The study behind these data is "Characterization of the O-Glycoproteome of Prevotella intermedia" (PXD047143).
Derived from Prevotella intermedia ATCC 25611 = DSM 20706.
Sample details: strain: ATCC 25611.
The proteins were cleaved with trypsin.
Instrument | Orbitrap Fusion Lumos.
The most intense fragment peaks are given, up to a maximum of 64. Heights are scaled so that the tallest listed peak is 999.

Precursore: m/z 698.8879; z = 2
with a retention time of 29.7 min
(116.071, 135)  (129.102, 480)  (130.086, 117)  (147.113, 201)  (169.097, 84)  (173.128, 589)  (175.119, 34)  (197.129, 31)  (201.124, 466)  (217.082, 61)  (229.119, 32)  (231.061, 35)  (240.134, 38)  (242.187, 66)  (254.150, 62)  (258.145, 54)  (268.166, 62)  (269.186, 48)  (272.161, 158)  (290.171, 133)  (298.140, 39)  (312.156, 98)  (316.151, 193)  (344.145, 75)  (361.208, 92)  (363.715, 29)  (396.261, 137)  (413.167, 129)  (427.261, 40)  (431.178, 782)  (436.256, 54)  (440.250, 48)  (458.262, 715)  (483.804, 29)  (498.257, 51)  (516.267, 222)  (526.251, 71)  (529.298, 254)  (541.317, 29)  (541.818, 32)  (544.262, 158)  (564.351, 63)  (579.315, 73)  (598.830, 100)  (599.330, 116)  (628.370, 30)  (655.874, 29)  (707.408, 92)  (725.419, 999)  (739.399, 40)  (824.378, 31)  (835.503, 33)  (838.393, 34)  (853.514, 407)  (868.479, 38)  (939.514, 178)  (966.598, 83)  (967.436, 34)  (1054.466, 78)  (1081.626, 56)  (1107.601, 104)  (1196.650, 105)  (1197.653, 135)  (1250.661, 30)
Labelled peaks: 147.113 is y1 +K, 290.171 is y2 +E[Methyl], 361.208 is y3 +A, 458.262 is y4 +P, 529.298 is y5 +A, 628.370 is y6 +V, 725.419 is y7 +P, 853.514 is y8 +K, 427.261 is y8^2, 966.598 is y9 +I, 483.804 is y9^2, 1081.626 is y10 +D, 541.317 is y10^2, 1196.650 is y11 +D, 598.830 is y11^2, 201.124 is b2 +SL, 316.151 is b3 +D, 431.178 is b4 +D, 544.262 is b5 +I, 868.479 is b8 +KPV, 939.514 is b9 +A, 1107.601 is b11 +PA, 1250.661 is b12 +E[Methyl], 129.102 is y1-H2O, 130.086 is y1-NH3, 272.161 is y2-H2O, 440.250 is y4-H2O, 707.408 is y7-H2O, 835.503 is y8-H2O, 298.140 is b3-H2O, 413.167 is b4-H2O, 526.251 is b5-H2O, 173.128 is a2, 516.267 is a5, 169.097 is internal AP, 197.129 is internal PV, 229.119 is internal LD, 231.061 is internal DD, 240.134 is internal APA, 242.187 is internal IK, 268.166 is internal PVA, 312.156 is internal PAE[Methyl], 344.145 is internal LDD, 396.261 is internal KPVA, 436.256 is internal PVAPA, 579.315 is internal PVAPAE[Methyl], 541.818 is y10^2 iso1, 599.330 is y11^2 iso1, 1197.653 is y11 iso1
Best hit: SLDDIKPVAPAE[Methyl]K 0.90
Modified residues: methylation on E12
Bonds covered: 11 of 12
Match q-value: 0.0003
From protein: DUF5689 domain-containing protein (CTM62_01895, A0A2D3L4V1)
Measured neutral mass: 1395.761 Da